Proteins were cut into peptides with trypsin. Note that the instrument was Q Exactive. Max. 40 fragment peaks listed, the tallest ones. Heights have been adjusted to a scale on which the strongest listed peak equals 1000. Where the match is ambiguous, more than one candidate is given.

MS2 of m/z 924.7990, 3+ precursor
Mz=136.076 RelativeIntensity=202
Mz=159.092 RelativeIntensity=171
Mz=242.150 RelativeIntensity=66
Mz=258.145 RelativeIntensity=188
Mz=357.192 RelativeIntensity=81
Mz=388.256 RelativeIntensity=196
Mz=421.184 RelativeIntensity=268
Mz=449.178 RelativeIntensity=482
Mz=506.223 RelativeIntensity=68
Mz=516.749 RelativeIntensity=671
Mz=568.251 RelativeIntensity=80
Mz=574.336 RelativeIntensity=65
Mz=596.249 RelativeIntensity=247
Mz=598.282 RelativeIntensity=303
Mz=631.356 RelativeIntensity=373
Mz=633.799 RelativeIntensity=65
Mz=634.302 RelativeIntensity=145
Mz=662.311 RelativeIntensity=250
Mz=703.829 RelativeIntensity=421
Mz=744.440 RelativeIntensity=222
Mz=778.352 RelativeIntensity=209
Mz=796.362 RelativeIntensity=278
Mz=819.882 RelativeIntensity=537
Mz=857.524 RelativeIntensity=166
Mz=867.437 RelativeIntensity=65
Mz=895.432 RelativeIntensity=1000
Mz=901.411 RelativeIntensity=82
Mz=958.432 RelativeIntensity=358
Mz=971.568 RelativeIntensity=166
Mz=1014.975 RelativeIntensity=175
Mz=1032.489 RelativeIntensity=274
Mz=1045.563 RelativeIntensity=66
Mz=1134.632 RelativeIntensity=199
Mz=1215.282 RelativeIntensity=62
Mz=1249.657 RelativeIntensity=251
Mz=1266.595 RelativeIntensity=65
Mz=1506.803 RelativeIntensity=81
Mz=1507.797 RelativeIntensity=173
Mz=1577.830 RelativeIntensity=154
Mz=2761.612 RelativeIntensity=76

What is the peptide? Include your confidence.
(-17.03)-QEAHFSLVHYAGTVDYNILGWLQK
Confidence: 99%

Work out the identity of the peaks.
b8+	895.432
b9++	516.749
b15++	819.882
b4+	449.178
b13-H2O++	703.829
y5+	631.356
b17++	958.432
b10++	598.282
b7+	796.362
b9+	1032.489
a4+	421.184
y10+	1249.657
b12++	662.311
b5+	596.249
y6+	744.440
b7-H2O+	778.352
imm. Y	136.076
y9+	1134.632
y3+	388.256
y2-NH3+	258.145
b18++	1014.975
imm. W	159.092
y7+	857.524
y8+	971.568
y14+	1577.830
b16++	901.411
y13+	1506.803
int(LGW)	357.192
a5+	568.251
int(DYNI)	506.223
int(LQ)	242.150
y18++	1045.563
b11++	633.799
b11+	1266.595
a8+	867.437
y4+	574.336

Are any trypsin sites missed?
No site was missed.

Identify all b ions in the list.
b4, b5, b7, b8, b9, b10, b11, b12, b15, b16, b17 and b18.

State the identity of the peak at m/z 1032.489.
m/z 1032.489 corresponds to b9+, i.e. the first 9 residues (QEAHFSLVH), charge 1+.